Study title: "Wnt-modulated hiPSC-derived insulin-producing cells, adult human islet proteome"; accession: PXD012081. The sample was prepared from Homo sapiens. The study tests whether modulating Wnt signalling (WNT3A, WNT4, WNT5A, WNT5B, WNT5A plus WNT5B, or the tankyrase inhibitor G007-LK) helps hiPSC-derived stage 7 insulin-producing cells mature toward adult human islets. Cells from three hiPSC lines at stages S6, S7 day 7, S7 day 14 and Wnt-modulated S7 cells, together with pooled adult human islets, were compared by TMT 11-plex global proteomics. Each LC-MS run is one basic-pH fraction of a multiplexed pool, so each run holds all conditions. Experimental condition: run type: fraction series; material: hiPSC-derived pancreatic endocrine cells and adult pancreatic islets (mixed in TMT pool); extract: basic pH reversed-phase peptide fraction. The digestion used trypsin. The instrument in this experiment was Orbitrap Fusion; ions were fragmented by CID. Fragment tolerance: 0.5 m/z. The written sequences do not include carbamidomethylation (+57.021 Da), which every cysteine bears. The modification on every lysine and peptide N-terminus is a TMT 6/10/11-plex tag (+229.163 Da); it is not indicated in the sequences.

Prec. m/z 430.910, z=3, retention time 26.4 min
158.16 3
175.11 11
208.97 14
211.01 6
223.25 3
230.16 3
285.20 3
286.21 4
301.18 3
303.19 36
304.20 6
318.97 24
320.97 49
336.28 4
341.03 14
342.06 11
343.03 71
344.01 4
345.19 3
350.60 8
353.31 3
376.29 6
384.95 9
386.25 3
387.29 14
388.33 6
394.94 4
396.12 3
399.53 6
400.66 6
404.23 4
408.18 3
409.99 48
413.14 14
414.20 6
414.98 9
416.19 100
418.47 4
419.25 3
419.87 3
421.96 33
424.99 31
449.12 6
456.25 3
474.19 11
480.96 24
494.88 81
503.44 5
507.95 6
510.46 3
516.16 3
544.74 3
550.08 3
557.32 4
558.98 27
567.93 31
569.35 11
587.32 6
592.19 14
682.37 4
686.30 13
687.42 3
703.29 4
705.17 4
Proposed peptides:
  RSLLCEQR | confident
Matched intensity: 31%
Bonds covered: 6 of 7
Taxon: Homo sapiens
Observed mass: 1289.708 Da
Marked peaks:
175.11  y1+
303.19  y2+
350.60  b4++
353.31  y5++
386.25  b1+
409.99  y6++
424.99  prec-H2O+++
494.88  b6++
558.98  b7++
569.35  b3-NH3+
592.19  y4+